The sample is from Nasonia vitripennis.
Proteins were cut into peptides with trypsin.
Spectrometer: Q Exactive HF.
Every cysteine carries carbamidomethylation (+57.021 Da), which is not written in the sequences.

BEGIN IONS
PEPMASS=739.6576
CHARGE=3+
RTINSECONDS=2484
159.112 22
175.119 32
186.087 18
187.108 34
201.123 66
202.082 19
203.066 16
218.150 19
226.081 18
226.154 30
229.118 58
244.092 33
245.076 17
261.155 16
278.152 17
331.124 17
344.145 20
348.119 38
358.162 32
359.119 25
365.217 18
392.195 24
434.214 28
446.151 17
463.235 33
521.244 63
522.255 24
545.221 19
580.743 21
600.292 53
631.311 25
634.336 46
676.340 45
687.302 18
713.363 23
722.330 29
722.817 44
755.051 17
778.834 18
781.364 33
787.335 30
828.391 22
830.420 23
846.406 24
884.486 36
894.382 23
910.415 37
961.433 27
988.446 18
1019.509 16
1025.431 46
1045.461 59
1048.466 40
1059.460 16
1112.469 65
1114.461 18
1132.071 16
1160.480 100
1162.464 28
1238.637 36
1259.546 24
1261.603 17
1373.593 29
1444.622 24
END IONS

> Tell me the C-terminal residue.
K, lysine.

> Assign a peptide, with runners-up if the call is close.
VSNEDVEANVDGCDIHANMK [high]

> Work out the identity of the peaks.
{"159.112": "a2+", "187.108": "b2+", "278.152": "y2+", "331.124": "int. SNE", "344.145": "int. EDV", "359.119": "int. NED", "392.195": "y3+", "446.151": "int. SNED", "463.235": "y4+", "545.221": "b5+", "580.743": "y10++", "600.292": "y5+", "687.302": "y12++", "713.363": "y6+", "722.817": "y13++", "778.834": "y14-NH3++", "787.335": "y14++", "828.391": "y7+", "894.382": "y16++", "988.446": "y8+", "1045.461": "y9+", "1059.460": "y19++", "1160.480": "y10+", "1259.546": "y11+", "1373.593": "y12+", "1444.622": "y13+"}
Further peaks fit a co-eluting peptide: DSYSDEM[Oxidation]LSCVR (2+), giving y1+ 175.119, b2+ 203.066, y3+ 434.214, y5+ 634.336, y6+ 781.364, y7+ 910.415, y8+ 1025.431, y9+ 1112.469